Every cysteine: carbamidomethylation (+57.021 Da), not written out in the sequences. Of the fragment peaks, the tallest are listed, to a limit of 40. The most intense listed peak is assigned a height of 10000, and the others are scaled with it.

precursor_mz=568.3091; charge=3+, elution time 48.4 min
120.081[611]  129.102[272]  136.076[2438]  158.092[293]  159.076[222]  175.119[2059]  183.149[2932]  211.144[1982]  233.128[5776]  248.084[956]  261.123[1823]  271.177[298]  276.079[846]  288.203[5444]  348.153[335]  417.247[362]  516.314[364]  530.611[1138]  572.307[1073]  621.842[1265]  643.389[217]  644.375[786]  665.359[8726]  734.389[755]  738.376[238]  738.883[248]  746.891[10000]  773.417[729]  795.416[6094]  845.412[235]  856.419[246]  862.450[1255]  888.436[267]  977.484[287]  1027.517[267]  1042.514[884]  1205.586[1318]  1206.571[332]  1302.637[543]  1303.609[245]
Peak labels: [(136.076, "imm Y"), (158.092, "y1-NH3"), (175.119, "y1"), (183.149, "a2"), (211.144, "b2"), (233.128, "int PY-CO"), (261.123, "int PY"), (271.177, "y2-NH3"), (288.203, "y2"), (348.153, "int PYS"), (417.247, "y3"), (516.314, "y4"), (530.611, "y13+++"), (572.307, "y9++"), (621.842, "y10++"), (644.375, "y5"), (665.359, "y11++"), (738.376, "y12-NH3++"), (738.883, "y12-NH3++ M+1"), (746.891, "y12++"), (773.417, "y6"), (795.416, "y13++"), (888.436, "y7"), (1027.517, "y8-NH3"), (1042.514, "b9-NH3")]
Shortlist:
1. LPYSVVRN(+0.98)EQVEIR - 99%
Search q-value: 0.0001 | Residues whose order the peaks leave open: V6-R7

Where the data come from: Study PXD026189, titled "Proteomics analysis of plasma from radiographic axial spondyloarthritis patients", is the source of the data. The sample comes from Homo sapiens. Plasma depleted of six abundant proteins (Hu6 affinity cartridge), short SDS-PAGE migration, single band excised, trypsin digestion, label-free LC-MS/MS on Q Exactive HF. Sample details: material: depleted plasma; time: baseline; treatment: none (pre-treatment); clinical group: axial spondyloarthritis, non-responder. The enzyme used for digestion was trypsin. Data acquired on Q Exactive HF.